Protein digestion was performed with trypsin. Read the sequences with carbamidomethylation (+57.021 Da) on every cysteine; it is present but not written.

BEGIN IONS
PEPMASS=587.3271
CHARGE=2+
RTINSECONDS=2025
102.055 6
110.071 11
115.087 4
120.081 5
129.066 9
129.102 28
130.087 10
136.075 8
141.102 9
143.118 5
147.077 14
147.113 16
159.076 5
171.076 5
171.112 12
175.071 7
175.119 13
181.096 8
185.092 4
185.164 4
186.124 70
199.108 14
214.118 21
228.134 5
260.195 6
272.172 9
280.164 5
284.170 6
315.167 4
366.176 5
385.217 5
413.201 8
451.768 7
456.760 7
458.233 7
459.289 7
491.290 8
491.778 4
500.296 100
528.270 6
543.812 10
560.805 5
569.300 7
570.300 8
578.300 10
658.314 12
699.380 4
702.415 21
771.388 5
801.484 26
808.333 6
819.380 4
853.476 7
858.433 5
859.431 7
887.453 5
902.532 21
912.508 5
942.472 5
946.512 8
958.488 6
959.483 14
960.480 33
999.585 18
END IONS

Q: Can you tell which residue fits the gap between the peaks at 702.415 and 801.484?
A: Subtraction gives 99.069, which matches the residue mass of valine (V) (99.068).

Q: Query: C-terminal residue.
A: Lysine, K.

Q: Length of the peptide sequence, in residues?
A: The peptide is 11 residues long.

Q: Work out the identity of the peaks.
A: y1 = 147.113, y2 = 260.195, y4 = 459.289, y6 = 702.415, y7 = 801.484, y8 = 902.532, y8^2 = 451.768, y9 = 999.585, y9^2 = 500.296, y10^2 = 543.812, b2 = 175.071, y1-H2O = 129.102, y1-NH3 = 130.087, y9-H2O^2 = 491.290, y9-NH3^2 = 491.778, a2 = 147.077, int(DKA) = 315.167, int(PTVD) = 413.201

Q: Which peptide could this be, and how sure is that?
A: SSPTVDKAQLK
Confidence in the match: confident, 99%

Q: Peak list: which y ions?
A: y1, y2, y4, y6, y7, y8, y9 and y10.

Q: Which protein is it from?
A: Chloride channel CLIC-like protein 1 (Clcc1, Q99LI2), residues 497 to 507.

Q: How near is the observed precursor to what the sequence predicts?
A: The calculated m/z is 587.3273, so the error is -0.4 ppm.

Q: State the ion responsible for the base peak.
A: The ion observed at m/z 500.296 is y9^2. It represents the last 9 residues (PTVDKAQLK), charge 2+.